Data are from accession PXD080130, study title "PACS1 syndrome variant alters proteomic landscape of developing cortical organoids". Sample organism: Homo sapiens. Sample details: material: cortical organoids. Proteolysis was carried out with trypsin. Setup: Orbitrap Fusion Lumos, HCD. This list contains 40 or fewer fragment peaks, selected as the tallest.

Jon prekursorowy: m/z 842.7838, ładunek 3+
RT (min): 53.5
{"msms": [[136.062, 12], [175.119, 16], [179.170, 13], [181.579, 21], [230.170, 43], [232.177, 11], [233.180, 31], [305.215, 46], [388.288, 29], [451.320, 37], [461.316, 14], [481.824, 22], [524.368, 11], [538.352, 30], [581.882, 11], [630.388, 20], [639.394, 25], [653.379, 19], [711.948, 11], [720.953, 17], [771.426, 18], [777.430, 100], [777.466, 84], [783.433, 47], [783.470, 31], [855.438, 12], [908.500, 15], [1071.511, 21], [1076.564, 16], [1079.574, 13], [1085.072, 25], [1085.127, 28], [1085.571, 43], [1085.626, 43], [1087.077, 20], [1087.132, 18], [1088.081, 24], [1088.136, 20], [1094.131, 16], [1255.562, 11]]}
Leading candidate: (+304.21)-S(+79.97)K(+304.21)S(+79.97)K(+304.21)DQAEEK(+304.21), 0.90
Formula: C78[13C]28H182N18[15N]8O38P2 | Theoretical neutral mass: 2525.3286 Da | Intensity explained: 11% | Protein: Serine/arginine-rich splicing factor 4 (SRSF4, Q08170) | Location: 267-276 | Organism: Homo sapiens | Measured neutral mass: 2525.330 Da
Annotated peaks: 305.215 is intact tag; 451.320 is y(1); 908.500 is y(5); 1071.511 is b(3)